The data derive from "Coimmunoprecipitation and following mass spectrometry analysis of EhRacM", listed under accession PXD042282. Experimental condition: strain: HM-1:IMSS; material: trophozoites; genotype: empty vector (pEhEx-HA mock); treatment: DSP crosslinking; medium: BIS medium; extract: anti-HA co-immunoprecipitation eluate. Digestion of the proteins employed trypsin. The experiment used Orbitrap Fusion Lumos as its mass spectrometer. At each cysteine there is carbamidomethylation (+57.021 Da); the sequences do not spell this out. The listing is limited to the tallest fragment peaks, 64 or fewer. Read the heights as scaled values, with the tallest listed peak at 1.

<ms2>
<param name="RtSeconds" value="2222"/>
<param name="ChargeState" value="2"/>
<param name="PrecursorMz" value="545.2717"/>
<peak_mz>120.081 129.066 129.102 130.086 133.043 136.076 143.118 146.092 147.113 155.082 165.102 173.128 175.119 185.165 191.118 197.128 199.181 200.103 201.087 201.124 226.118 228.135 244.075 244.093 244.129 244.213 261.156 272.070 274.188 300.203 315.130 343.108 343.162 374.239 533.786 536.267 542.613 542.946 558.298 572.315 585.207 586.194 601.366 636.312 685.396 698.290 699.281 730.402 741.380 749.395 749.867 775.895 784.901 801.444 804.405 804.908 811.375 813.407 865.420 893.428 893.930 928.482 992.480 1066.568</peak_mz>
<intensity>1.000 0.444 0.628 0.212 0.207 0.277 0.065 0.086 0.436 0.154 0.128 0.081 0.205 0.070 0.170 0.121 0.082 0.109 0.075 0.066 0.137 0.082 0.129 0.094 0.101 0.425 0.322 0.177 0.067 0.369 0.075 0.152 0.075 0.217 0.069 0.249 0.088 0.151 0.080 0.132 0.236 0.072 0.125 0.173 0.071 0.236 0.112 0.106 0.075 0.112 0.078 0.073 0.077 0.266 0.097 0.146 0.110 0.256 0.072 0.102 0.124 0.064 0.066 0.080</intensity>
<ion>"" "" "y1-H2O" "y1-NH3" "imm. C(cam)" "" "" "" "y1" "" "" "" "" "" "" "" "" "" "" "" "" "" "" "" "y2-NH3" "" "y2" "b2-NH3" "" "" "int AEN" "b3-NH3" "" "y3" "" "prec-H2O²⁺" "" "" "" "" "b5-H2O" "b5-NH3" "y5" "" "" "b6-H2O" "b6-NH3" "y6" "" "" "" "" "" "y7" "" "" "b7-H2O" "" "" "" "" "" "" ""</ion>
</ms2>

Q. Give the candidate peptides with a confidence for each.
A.
#1 QCAENILNK: 99%

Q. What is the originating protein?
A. Short chain dehydrogenase family protein (EHI_179310, C4M9X1), residues 105 to 113.

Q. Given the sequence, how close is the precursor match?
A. Against the calculated m/z of 545.2715, the error is +0.4 ppm.

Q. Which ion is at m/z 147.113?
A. m/z: 147.113 | Ion: y1 | Description: the last residue (K), charge 1+